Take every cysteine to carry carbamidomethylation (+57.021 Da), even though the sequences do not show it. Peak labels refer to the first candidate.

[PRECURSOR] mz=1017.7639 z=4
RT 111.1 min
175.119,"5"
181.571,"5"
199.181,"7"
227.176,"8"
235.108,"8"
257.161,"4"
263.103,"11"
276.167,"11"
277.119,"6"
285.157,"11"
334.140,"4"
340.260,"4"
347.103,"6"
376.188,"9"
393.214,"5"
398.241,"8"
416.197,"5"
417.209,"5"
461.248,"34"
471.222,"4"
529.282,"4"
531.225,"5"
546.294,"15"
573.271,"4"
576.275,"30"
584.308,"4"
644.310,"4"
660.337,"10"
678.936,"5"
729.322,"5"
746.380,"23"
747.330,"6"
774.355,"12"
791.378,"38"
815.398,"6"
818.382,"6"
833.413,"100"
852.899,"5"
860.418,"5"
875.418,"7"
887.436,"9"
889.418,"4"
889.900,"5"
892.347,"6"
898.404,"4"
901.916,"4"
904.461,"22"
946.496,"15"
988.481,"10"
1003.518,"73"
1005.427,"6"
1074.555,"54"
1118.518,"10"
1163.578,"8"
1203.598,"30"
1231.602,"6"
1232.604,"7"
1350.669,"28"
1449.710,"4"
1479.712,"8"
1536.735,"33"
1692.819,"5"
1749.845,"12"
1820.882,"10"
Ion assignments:
- 175.119: y1 +R
- 276.167: y2 +T
- 461.248: y4 +GQ
- 576.275: y5 +D
- 746.380: y6 +K(+42.01)
- 833.413: y7 +S
- 417.209: y7++
- 946.496: y8 +I
- 1003.518: y9 +G
- 1074.555: y10 +A
- 1203.598: y11 +E
- 1350.669: y12 +F
- 1479.712: y13 +E
- 1536.735: y14 +G
- 1692.819: y16 +GV
- 1749.845: y17 +G
- 875.418: y17++
- 1820.882: y18 +A
- 263.103: b2 +DF
- 376.188: b3 +I
- 546.294: b4 +K(+42.01)
- 660.337: b5 +N
- 791.378: b6 +M
- 904.461: b7 +I
- 1163.578: b10 +TGT
- 1449.710: b13 +SQA
- 898.404: b16++ +DCA
- 815.398: y7-H2O
- 774.355: b6-NH3
- 887.436: b7-NH3
- 988.481: b8-NH3
- 1232.604: b11-H2O
- 889.900: b16-NH3++
- 235.108: a2
- 199.181: int. IL-CO
- 227.176: int. IL
- 257.161: int. K(+42.01)N-CO
- 277.119: int. EF
- 285.157: int. K(+42.01)N
- 334.140: int. GEF
- 340.260: int. ILI
- 347.103: int. ADC
- 398.241: int. IK(+42.01)N
- 416.197: int. K(+42.01)NM
- 471.222: int. K(+42.01)DGQ
- 529.282: int. IK(+42.01)NM
Best match: DFIK(+42.01)NMITGTSQADCAILIIAGGVGEFEAGISK(+42.01)DGQTR, probable, 90%
Formula: C175H283N47O60S2; Calculated mass: 4066.9980 Da; Bonds covered: 25 of 37; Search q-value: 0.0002; Protein match: Elongation factor 1-alpha (TEF1, P02994); Position in protein: 97-134; Precursor neutral mass: 4067.026 Da; Stretches of unproven order: D1-F2, T8-T10, S11-A13, D14-A16, G23-V24, G35-Q36

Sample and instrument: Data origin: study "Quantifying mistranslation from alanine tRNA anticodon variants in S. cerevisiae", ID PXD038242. Species of origin: Saccharomyces cerevisiae. Recorded for this sample: material: cells; medium: medium lacking leucine and uracil. Protease: trypsin. The measurements used Orbitrap Eclipse as the mass spectrometer and HCD for fragmentation.